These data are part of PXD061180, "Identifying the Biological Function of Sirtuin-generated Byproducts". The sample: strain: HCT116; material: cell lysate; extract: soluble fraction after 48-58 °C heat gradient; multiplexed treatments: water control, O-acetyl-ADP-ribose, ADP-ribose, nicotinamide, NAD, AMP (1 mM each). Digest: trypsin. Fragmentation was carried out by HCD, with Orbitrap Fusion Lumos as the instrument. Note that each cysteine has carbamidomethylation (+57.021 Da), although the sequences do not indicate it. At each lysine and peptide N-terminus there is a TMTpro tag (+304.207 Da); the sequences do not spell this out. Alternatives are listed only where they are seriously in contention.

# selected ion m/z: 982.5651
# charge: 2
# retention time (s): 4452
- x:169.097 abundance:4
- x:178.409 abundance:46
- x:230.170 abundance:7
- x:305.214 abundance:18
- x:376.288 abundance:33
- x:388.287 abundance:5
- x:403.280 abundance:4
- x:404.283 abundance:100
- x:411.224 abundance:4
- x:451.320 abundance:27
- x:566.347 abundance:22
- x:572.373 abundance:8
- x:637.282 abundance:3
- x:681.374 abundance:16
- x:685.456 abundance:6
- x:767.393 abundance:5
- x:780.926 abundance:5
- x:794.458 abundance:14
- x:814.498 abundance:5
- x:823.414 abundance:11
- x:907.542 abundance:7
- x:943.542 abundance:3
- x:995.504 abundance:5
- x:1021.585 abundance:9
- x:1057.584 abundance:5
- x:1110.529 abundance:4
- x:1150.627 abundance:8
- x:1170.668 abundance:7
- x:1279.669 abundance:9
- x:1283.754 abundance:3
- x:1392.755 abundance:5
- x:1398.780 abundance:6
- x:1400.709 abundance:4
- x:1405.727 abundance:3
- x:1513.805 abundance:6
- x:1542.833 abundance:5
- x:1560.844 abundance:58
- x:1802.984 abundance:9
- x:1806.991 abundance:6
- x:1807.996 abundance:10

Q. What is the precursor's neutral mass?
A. 1963.116 Da, the result of (m/z minus 1.00728) times 2.

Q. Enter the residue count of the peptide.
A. Length: 12 residues.

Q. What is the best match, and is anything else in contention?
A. VPAIEENLLDDK
Probability correct: 99%
Next best: none

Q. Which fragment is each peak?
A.
b1	404.283
y11	1560.844
a1	376.288
y1	451.320
y2	566.347
tag ion	305.214
y3	681.374
y4	794.458
y8	1279.669
y6	1021.585
b3	572.373
y7	1150.627
b8	1170.668
y5	907.542
b10	1398.780
b4	685.456
b11	1513.805
y9	1392.755
y11-H2O	1542.833
b7	1057.584
y11 2+	780.926
b5	814.498
PAIE internal	411.224
PA internal	169.097
b6	943.542
b9	1283.754

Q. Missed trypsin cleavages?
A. It has none.

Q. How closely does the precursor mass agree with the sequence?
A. Referenced to the computed m/z of 982.5634, the error is +1.7 ppm.

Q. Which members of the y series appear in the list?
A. y1, y2, y3, y4, y5, y6, y7, y8, y9 and y11.

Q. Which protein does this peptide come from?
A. CREB-regulated transcription coactivator 2 (CRTC2, Q53ET0), residues 213 to 224.